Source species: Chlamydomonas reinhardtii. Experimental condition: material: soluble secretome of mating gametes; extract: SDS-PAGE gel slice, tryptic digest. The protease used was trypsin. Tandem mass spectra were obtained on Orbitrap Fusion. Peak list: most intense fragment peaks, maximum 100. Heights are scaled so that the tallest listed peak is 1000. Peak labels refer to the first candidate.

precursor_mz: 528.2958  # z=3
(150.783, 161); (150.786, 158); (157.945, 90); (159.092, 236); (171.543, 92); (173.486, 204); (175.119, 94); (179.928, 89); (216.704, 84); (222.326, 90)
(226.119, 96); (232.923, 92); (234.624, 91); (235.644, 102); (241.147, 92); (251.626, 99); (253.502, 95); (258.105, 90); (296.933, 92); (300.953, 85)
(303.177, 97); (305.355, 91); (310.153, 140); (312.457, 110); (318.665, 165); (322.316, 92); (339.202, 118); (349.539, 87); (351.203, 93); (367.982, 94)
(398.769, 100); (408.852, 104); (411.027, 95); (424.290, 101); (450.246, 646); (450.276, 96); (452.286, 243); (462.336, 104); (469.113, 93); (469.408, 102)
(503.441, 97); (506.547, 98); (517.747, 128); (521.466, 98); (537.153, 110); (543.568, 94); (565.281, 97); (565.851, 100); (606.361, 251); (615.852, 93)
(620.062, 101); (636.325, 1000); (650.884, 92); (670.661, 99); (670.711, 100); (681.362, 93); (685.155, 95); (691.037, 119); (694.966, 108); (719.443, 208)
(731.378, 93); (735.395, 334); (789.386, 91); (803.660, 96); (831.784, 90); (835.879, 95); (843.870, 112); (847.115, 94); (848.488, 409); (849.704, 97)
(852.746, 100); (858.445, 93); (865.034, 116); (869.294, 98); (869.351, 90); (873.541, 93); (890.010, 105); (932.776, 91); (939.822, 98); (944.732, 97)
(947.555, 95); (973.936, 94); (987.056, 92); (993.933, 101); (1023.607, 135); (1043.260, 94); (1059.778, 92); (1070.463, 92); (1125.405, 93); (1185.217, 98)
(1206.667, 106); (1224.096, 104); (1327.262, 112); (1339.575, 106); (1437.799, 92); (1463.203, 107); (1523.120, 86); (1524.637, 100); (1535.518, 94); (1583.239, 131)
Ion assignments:
* 175.119 = y1
* 303.177 = y2
* 450.246 = y3
* 636.325 = y4
* 318.665 = y4^2
* 735.395 = y5
* 339.202 = b3
* 452.286 = b4
* 606.361 = b6
* 719.443 = b7
* 848.488 = b8
* 947.555 = b9
* 310.153 = y4-NH3^2
* 424.290 = a4
* 159.092 = immonium W
What it could be:
1. IPQIPGLEVWFQR - very strong
Modified residues: none
Monoisotopic mass: 1581.8667 Da
Explained intensity: 33%
Backbone bonds with an ion: 9 of 12
Protein match: ATP phosphoribosyltransferase (CHLRE_09g410650v5, A0A2K3DFM2)
Taxon: Chlamydomonas reinhardtii